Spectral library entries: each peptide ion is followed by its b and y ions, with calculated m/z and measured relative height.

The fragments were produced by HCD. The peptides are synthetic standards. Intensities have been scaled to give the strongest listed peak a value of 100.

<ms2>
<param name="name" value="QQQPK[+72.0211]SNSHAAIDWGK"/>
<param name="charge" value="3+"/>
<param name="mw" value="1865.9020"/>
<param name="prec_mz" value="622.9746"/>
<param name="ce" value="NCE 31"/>
<m_z>147.113 204.134 253.124 257.124 345.184 385.183 390.214 449.233 492.749 505.241 589.781 593.286 618.325 682.352 689.362 693.344 741.870 760.399 860.906 897.458 970.459 984.490 1098.533 1185.565 1385.681</m_z>
<I>48 36 2 33 8 13 81 10 1 20 11 37 5 5 14 9 100 17 7 9 1 7 4 10 2</I>
<annotation>"y(1)" "y(2)" "y(4)++" "b(2)" "y(6)++" "b(3)" "y(3)" "y(8)++" "y(9)++" "y(4)" "b(10)++" "y(11)++" "y(5)" "b(5)" "y(6)" "y(12)++" "y(13)++" "y(7)" "b(15)++" "y(8)" "b(8)" "y(9)" "y(10)" "y(11)" "y(12)"</annotation>
</ms2>

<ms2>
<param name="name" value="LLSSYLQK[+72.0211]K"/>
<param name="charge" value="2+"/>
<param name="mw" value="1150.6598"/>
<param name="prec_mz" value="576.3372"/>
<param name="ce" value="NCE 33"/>
<m_z>147.113 227.175 294.689 314.207 347.229 376.221 401.239 419.737 463.253 475.287 564.303 588.372 751.435 838.467 925.499 1038.583</m_z>
<I>14 29 1 4 31 2 1 1 1 15 1 24 16 20 100 14</I>
<annotation>"y(1)" "b(2)" "y(4)++" "b(3)" "y(2)" "y(5)++" "b(4)" "y(6)++" "y(7)++" "y(3)" "b(5)" "y(4)" "y(5)" "y(6)" "y(7)" "y(8)"</annotation>
</ms2>

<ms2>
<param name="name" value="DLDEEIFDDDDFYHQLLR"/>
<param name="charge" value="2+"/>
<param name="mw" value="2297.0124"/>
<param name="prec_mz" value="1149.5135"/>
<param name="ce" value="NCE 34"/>
<m_z>175.119 229.118 288.203 344.145 401.287 473.188 529.346 602.230 666.405 1321.617</m_z>
<I>100 27 11 18 10 14 10 15 10 9</I>
<annotation>"y(1)" "b(2)" "y(2)" "b(3)" "y(3)" "b(4)" "y(4)" "b(5)" "y(5)" "y(10)"</annotation>
</ms2>

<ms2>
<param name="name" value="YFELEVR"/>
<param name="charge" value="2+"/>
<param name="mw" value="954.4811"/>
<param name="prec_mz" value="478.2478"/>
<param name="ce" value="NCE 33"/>
<m_z>175.119 274.187 311.139 403.230 440.182 516.314 645.357 792.425</m_z>
<I>15 33 10 9 3 37 100 49</I>
<annotation>"y(1)" "y(2)" "b(2)" "y(3)" "b(3)" "y(4)" "y(5)" "y(6)"</annotation>
</ms2>

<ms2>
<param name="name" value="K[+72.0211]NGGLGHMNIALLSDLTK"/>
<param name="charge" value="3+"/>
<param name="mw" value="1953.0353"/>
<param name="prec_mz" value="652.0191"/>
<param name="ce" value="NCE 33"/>
<m_z>147.113 248.160 315.166 361.245 368.690 372.188 434.211 476.271 491.232 547.774 563.304 583.293 676.388 678.371 706.882 736.374 789.472 791.935 820.445 860.509 867.414 877.467 973.593 981.457 1087.636 1165.578 1218.676 1278.662 1355.735 1412.757</m_z>
<I>37 48 41 39 30 12 7 15 43 15 69 22 57 23 13 20 73 10 59 100 6 44 19 21 55 11 40 7 6 8</I>
<annotation>"y(1)" "y(2)" "b(2)" "y(3)" "b(7)++" "b(3)" "b(8)++" "y(4)" "b(9)++" "b(10)++" "y(5)" "b(11)++" "y(6)" "y(12)++" "y(13)++" "b(7)" "y(7)" "y(15)++" "y(16)++" "y(8)" "b(8)" "y(17)++" "y(9)" "b(9)" "y(10)" "b(11)" "y(11)" "b(12)" "y(12)" "y(13)"</annotation>
</ms2>

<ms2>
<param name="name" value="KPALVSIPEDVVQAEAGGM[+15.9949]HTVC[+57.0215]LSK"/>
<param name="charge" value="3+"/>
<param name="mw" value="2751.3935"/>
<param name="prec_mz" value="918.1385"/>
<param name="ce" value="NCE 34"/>
<m_z>147.113 226.155 234.145 297.192 347.229 355.234 410.276 468.282 509.345 525.795 575.329 596.377 709.461 1050.583 1149.651 1248.720</m_z>
<I>42 23 47 12 28 15 11 11 22 15 10 11 100 35 62 20</I>
<annotation>"y(1)" "b(2)" "y(2)" "b(3)" "y(3)" "b(7)++" "b(4)" "b(9)++" "b(5)" "b(10)++" "b(11)++" "b(6)" "b(7)" "b(10)" "b(11)" "b(12)"</annotation>
</ms2>

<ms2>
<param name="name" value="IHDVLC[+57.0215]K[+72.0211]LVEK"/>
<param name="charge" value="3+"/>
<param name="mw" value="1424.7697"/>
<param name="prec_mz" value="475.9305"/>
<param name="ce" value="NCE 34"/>
<m_z>147.113 251.150 276.155 366.177 375.224 465.246 488.308 578.330 688.424</m_z>
<I>43 39 43 90 43 100 50 46 42</I>
<annotation>"y(1)" "b(2)" "y(2)" "b(3)" "y(3)" "b(4)" "y(4)" "b(5)" "y(5)"</annotation>
</ms2>

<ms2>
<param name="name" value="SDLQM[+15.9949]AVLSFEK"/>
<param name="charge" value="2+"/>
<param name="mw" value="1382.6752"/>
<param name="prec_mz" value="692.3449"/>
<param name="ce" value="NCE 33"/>
<m_z>147.113 203.066 276.155 316.150 423.224 444.209 510.256 534.773 591.244 591.315 623.340 662.281 722.408 761.350 793.445 940.481 1068.539 1181.623</m_z>
<I>41 35 29 31 39 16 98 7 10 4 95 12 49 5 100 84 24 3</I>
<annotation>"y(1)" "b(2)" "y(2)" "b(3)" "y(3)" "b(4)" "y(4)" "y(9)++" "b(5)" "y(10)++" "y(5)" "b(6)" "y(6)" "b(7)" "y(7)" "y(8)" "y(9)" "y(10)"</annotation>
</ms2>

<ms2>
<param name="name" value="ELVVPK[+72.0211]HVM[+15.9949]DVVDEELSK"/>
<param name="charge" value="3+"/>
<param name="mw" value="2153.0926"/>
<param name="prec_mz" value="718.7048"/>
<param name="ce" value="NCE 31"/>
<m_z>147.113 234.145 243.134 342.202 347.229 410.208 438.253 476.271 538.324 561.305 605.314 708.837 720.341 775.400 808.895 819.409 857.422 906.956 918.478 956.490 1013.032 1033.505 1180.540 1279.609 1416.667 1713.836</m_z>
<I>52 12 62 24 16 7 8 4 2 18 30 19 20 5 5 25 100 45 9 23 5 47 7 1 4 1</I>
<annotation>"y(1)" "y(2)" "b(2)" "b(3)" "y(3)" "y(7)++" "b(7)++" "y(4)" "b(5)" "b(9)++" "y(5)" "y(12)++" "y(6)" "b(13)++" "y(13)++" "y(7)" "y(14)++" "y(15)++" "y(8)" "y(16)++" "y(17)++" "y(9)" "y(10)" "y(11)" "y(12)" "y(14)"</annotation>
</ms2>

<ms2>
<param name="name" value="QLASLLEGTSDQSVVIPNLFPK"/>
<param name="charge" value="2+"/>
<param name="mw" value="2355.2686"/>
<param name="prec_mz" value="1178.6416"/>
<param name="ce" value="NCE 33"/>
<m_z>147.113 242.150 244.166 313.187 391.234 400.219 715.414 828.498 927.566 1113.667 1443.784 1544.832 1601.853 1730.896</m_z>
<I>19 25 34 16 22 12 100 22 12 8 7 8 16 9</I>
<annotation>"y(1)" "b(2)" "y(2)" "b(3)" "y(3)" "b(4)" "y(6)" "y(7)" "y(8)" "y(10)" "y(13)" "y(14)" "y(15)" "y(16)"</annotation>
</ms2>

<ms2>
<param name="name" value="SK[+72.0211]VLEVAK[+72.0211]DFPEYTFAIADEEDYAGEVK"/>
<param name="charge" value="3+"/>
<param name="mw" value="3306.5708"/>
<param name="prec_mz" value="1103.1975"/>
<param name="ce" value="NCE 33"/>
<m_z>147.113 246.181 288.155 375.224 387.224 391.190 432.245 500.308 503.282 520.233 629.350 666.346 728.419 781.373 799.456 876.441 910.415 999.572 1039.458 1114.599 1154.485 1225.522 1261.667 1338.606 1409.643 1487.763 1556.712 1657.759 1820.823</m_z>
<I>19 32 75 6 83 1 48 22 35 2 36 38 31 26 24 3 26 16 30 25 67 100 33 45 28 6 16 7 3</I>
<annotation>"y(1)" "y(2)" "b(2)" "y(3)" "b(3)" "y(7)++" "y(4)" "b(4)" "y(5)" "y(9)++" "b(5)" "y(6)" "b(6)" "y(7)" "b(7)" "b(14)++" "y(8)" "b(8)" "y(9)" "b(9)" "y(10)" "y(11)" "b(10)" "y(12)" "y(13)" "b(12)" "y(14)" "y(15)" "y(16)"</annotation>
</ms2>